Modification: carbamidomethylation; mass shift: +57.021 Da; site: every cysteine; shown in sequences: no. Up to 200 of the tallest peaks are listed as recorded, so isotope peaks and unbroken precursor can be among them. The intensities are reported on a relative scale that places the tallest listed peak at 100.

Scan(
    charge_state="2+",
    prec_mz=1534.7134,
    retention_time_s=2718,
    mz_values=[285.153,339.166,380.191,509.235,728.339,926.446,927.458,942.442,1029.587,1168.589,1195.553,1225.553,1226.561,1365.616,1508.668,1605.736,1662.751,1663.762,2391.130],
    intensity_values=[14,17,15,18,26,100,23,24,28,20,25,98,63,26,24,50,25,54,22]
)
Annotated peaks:
926.446: y10+
1225.553: y13+
1508.668: y16+
1605.736: y17+
1662.751: y18+
1195.553: y25++
339.166: int(PP[+15.9949]GA)
380.191: int(QGPP)
509.235: int(P[+15.9949]GPP[+15.9949]GA)
927.458: y10+ isotope
1226.561: y13+ isotope
Proposed peptide: GLP[+15.9949]GPP[+15.9949]GAP[+15.9949]GPQGFQGPPGEP[+15.9949]GEPGASGPMGPR
Estimated confidence: doubtful, 30%
Alternatives: none in contention

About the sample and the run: The sample comes from Homo sapiens. Recorded for this sample: material: skin, forearm (sun-exposed). The digestion used trypsin. Data acquired on LTQ Orbitrap Velos.